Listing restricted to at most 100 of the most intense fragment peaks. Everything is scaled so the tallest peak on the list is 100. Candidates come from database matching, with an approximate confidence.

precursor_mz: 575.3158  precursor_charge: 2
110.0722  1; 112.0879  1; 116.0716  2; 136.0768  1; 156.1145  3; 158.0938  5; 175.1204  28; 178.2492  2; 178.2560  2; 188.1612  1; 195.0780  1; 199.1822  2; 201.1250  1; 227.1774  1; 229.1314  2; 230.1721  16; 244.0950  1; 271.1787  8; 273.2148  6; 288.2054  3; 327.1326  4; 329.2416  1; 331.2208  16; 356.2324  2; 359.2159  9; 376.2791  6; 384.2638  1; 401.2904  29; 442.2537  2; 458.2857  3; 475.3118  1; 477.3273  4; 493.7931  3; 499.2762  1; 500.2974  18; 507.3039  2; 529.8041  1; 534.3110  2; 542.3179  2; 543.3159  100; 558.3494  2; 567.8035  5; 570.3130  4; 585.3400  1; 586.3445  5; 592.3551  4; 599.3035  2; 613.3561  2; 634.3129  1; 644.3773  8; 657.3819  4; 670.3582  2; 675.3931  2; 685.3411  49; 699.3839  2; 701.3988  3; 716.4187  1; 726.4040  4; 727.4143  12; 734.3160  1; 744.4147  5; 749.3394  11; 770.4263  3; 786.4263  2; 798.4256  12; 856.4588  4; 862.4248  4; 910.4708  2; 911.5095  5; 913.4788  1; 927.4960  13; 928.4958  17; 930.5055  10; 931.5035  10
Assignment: [TMT6plex]-EM[Oxidation]GADILR 0.99
Calculated monoisotopic mass: 1148.6062 Da; Intensity explained: 64%; Bonds covered: 6 of 7; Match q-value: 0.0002; Protein match: Isoleucine--tRNA ligase (ileS, B8FT35); Organism: Desulfitobacterium hafniense
Labelled peaks: 543.3159 [prec-CH4SO 2+], 685.3411 [b5-CH4SO], 401.2904 [y3], 175.1204 [y1], 331.2208 [a1], 230.1721 [whole tag], 727.4143 [y7-CH4SO], 798.4256 [b6-CH4SO], 749.3394 [b5], 359.2159 [b1], 644.3773 [y6], 271.1787 [y2-NH3], 158.0938 [y1-NH3], 911.5095 [b7-CH4SO], 570.3130 [b4-CH4SO], 862.4248 [b6], 288.2054 [y2], 442.2537 [b2-CH4SO], 499.2762 [b3-CH4SO], 384.2638 [y3-NH3], 112.0879 [immonium R-NH3], 244.0950 [int(GAD)], 634.3129 [b4]

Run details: Material from Desulfitobacterium hafniense DCB-2 was analysed. Experimental condition: strain: DCB-2; material: cells; extract: OFF-Gel peptide fraction; fraction: 01. Proteins were digested with trypsin. The mass spectrometer used was Orbitrap Fusion Lumos, with HCD as the fragmentation method.